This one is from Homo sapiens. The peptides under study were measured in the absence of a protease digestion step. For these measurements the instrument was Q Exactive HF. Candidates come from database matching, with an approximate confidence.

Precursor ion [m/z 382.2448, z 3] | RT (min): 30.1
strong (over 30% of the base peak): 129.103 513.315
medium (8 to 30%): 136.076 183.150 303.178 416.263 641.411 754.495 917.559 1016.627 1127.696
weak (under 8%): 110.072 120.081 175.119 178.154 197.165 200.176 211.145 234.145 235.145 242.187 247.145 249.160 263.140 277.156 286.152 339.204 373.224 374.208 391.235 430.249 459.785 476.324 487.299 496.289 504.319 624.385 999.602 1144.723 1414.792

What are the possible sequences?
KLRDKLKLM
Posterior probability: 0.99

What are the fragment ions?
263.140 = y2 +LM, 391.235 = y3 +K, 504.319 = y4 +L, 1016.627 = y8, 242.187 = b2 +KL, 513.315 = b4 +RD, 641.411 = b5 +K, 754.495 = b6 +L, 373.224 = y3-H2O, 374.208 = y3-NH3, 487.299 = y4-NH3, 999.602 = y8-NH3, 496.289 = b4-NH3, 624.385 = b5-NH3, 1144.723 = precursor

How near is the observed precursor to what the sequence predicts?
A theoretical m/z of 382.2460 puts the error at -3.2 ppm.

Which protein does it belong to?
Paraneoplastic antigen Ma3 (PNMA3, Q9UL41), residues 306 to 314.